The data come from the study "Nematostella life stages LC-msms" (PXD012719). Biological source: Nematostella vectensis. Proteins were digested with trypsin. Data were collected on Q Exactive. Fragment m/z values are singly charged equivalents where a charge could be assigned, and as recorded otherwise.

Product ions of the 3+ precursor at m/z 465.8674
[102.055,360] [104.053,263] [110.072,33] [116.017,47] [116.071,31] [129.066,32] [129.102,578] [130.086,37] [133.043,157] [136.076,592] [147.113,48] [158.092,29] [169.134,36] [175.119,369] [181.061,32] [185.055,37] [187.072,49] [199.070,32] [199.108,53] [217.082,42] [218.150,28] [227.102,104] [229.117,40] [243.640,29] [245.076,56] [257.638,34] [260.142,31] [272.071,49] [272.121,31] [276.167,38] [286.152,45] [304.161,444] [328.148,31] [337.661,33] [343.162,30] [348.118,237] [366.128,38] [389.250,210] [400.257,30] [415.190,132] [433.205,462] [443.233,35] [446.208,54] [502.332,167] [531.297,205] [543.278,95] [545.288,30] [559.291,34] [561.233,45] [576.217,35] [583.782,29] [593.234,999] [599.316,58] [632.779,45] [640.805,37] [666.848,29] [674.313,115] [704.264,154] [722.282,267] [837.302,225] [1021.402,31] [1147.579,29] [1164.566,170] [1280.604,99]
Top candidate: MKDALDEC[+57.0215]EER
Probability correct: 99%
Lower-ranked matches: none found
Mods: carbamidomethylation on C8
Chemical formula: C54H90N16O23S2
Matched intensity: 58%
Cleavages seen: 9 of 10
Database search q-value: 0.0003
Source protein: Phytanoyl-CoA dioxygenase (NEMVEDRAFT_v1g238707, A7RJA0)
Protein's organism: Nematostella vectensis
Observed mass: 1394.580 Da
Residues whose order the peaks leave open: D3-A4
Annotated peaks: 175.119 [y1 +R], 304.161 [y2 +E], 433.205 [y3 +E], 593.234 [y4 +C[+57.0215]], 722.282 [y5 +E], 837.302 [y6 +D], 632.779 [y10++], 260.142 [b2 +MK], 446.208 [b4 +DA], 559.291 [b5 +L], 674.313 [b6 +D], 337.661 [b6++], 158.092 [y1-NH3], 286.152 [y2-H2O], 415.190 [y3-H2O], 576.217 [y4-NH3], 704.264 [y5-H2O], 531.297 [a5], 187.072 [int(DA)], 217.082 [int(DE-CO)], 229.117 [int(LD)], 245.076 [int(DE)], 102.055 [imm(E)], 104.053 [imm(M)], 133.043 [imm(C(cam))]